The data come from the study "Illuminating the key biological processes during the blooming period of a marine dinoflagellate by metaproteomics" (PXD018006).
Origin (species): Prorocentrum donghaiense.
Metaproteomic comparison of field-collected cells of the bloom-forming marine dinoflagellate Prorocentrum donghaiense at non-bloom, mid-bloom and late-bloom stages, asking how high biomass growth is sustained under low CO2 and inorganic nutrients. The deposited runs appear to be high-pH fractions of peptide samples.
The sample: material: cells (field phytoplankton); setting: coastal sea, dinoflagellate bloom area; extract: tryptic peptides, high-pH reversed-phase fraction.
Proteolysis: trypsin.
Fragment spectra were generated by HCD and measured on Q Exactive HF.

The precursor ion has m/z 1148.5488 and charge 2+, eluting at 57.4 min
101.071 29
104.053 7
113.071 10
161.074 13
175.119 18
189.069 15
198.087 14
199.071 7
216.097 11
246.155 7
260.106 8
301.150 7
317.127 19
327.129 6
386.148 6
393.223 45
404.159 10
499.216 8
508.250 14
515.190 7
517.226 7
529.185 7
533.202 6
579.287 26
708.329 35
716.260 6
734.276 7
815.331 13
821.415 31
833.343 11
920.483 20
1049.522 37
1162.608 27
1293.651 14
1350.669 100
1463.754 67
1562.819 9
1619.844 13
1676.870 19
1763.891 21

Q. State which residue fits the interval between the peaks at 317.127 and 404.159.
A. Spacing 87.032 -> serine (S), residue mass 87.032.

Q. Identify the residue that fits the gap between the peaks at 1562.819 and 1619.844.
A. The observed gap, 57.025, agrees with the residue mass of glycine (G), 57.021.

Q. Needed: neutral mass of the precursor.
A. 2295.083 Da. Working: subtract the proton mass 1.00728 from the m/z, then multiply by 2.

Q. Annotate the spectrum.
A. 101.07: Q immonium, 104.05: M immonium, 161.07: a2, 175.12: y1, 189.07: b2, 198.09: int. QS-H2O, 216.10: int. QS, 246.16: y2, 260.11: int. MQ, 301.15: int. SGGV, 317.13: b3, 386.15: b4-H2O, 393.22: y3, 404.16: b4, 508.25: y4, 515.19: b5-H2O, 533.20: b5, 579.29: y5, 708.33: y6, 716.26: b8-H2O, 734.28: b8, 815.33: b9-H2O, 821.42: y7, 833.34: b9, 920.48: y8, 1049.52: y9, 1162.61: y10, 1293.65: y11, 1350.67: y12, 1463.75: y13, 1562.82: y14, 1619.84: y15, 1676.87: y16, 1763.89: y17

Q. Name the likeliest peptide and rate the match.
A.
- GMQSESGGVIGMIEVIEADFAR - 0.99

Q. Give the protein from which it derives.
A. Tubulin-specific chaperone A (PCOR1329_LOCUS4157, A0ABN9PLZ8, Prorocentrum cordatum), residues 29 to 50.